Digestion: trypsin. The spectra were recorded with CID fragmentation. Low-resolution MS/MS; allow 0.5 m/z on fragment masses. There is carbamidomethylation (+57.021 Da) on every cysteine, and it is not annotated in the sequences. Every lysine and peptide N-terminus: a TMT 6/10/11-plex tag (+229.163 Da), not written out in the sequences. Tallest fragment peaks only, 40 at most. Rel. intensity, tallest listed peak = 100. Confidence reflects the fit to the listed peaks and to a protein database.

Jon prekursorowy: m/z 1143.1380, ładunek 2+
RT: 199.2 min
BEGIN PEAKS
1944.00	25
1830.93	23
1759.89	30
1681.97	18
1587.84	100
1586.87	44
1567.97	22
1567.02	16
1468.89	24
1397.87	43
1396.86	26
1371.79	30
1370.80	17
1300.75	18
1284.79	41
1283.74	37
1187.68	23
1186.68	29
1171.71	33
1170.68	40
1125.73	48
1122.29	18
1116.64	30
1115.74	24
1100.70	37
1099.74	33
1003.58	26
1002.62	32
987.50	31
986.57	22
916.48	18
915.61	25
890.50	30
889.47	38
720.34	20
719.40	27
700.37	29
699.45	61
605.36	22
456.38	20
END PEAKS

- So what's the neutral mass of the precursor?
  The value is 2284.261 Da, the product of (m/z − 1.00728) and 2.

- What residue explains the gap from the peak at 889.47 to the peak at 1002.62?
  The residue mass of leucine or isoleucine (L/I) is 113.08, which matches the gap of 113.15.

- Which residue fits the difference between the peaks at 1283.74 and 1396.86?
  The two peaks differ by 113.12; this matches leucine or isoleucine (L/I), residue mass 113.08.

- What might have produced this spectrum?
  LLAGDSEALALLAVNPFEGR
How sure: 99%

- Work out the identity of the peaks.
  699.45 b5, 1586.87 y15, 1170.68 b10, 889.47 y8, 1283.74 b11, 1171.71 b10 13C, 1099.74 b9, 1002.62 y9, 1759.89 b16-H2O, 700.37 b5 13C, 1186.68 y11, 719.40 y6, 1396.86 b12, 915.61 b7 or y18++, 1115.74 y10, 1187.68 y11 13C, 605.36 y5, 986.57 b8, 456.38 b2, 1370.80 y13, 1567.02 b14